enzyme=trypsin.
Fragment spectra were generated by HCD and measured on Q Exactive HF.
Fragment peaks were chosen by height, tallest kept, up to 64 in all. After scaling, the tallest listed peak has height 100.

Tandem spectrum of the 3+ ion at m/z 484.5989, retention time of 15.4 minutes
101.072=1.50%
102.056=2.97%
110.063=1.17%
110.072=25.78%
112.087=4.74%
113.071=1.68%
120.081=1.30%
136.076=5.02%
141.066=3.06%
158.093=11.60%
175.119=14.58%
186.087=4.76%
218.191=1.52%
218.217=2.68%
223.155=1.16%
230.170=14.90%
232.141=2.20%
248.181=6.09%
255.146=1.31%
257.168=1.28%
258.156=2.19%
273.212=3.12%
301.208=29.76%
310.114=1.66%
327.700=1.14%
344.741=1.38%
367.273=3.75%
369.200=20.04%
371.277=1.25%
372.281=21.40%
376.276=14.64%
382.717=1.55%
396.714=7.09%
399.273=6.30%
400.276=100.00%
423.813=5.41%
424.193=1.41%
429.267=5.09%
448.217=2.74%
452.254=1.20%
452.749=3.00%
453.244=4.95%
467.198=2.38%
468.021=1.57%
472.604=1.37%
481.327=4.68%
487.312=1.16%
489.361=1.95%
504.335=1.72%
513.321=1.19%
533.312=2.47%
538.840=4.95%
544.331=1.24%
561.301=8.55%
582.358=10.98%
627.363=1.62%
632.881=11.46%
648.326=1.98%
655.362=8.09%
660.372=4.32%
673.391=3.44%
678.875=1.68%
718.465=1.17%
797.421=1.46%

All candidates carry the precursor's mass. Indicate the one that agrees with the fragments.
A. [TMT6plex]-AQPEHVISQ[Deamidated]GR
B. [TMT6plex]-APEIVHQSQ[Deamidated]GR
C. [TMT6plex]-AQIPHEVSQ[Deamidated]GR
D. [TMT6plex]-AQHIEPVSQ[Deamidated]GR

Candidate A: [TMT6plex]-AQPEHVISQ[Deamidated]GR. How many b and y ions does each candidate match? 10 for A, 4 for B, 5 for C and 5 for D.

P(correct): 98%
Peak assignments:
101.072,immonium Q
102.056,immonium E
110.072,immonium H
112.087,immonium R-17
158.093,y1-17
175.119,y1
230.170,intact tag
232.141,y2
273.212,a1
301.208,b1
396.714,b5(2+)
429.267,b2
448.217,y4
561.301,y5
627.363,a4
655.362,b4
660.372,y6
797.421,y7